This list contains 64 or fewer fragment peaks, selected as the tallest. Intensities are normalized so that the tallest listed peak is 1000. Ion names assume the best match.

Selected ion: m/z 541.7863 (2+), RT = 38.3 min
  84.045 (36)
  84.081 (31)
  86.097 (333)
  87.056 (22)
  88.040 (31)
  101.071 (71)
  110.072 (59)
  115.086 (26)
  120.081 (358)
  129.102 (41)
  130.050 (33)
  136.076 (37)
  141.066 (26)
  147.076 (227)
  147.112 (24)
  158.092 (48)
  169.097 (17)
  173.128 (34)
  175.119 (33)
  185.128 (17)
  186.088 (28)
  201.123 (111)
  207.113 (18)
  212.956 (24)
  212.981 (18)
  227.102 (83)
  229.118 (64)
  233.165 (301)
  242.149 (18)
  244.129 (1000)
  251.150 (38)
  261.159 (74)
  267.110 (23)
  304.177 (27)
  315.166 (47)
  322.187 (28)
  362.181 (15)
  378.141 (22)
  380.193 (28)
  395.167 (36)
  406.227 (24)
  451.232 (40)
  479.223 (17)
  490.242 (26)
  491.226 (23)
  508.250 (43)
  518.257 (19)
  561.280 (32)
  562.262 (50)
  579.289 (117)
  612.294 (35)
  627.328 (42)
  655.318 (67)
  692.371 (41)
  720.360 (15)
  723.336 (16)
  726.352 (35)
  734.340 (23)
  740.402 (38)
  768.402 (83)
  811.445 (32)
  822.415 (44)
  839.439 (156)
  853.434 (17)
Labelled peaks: 147.076 y1 +Q, 244.129 y2 +P, 315.166 y3 +A, 822.415 y7, 261.159 b2 +FL, 518.257 b4 +QE, 655.318 b5 +H, 768.402 b6 +L, 839.439 b7 +A, 130.050 y1-NH3, 227.102 y2-NH3, 233.165 a2, 627.328 a5, 811.445 a7, 169.097 int. AP, 185.128 int. LA, 242.149 int. LQ, 251.150 int. HL, 267.110 int. EH, 322.187 int. HLA, 362.181 int. EHL-H2O, 380.193 int. EHL, 395.167 int. QEH, 451.232 int. EHLA, 508.250 int. LQEH, 84.045 immonium E-H2O, 86.097 immonium L/I, 101.071 immonium Q, 110.072 immonium H, 120.081 immonium F
Best hit: FLQEHLAPQ
Chance of being right: 0.98
Mods: none
Monoisotopic mass: 1081.5556 Da
Mass error: +2.2 ppm
Share of listed intensity explained: 74%
Backbone bonds with an ion: 6 of 8
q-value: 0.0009
Protein: Isovaleryl-CoA dehydrogenase, mitochondrial (IVD, Q3SZI8)
Protein positions: 59-67
Species: Bos taurus
Precursor neutral mass: 1081.558 Da
Termini: one end was not made by the enzyme

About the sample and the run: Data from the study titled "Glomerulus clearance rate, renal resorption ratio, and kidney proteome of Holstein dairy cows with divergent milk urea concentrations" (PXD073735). Species: Bos taurus. The protease here was trypsin. MS used: Q Exactive HF.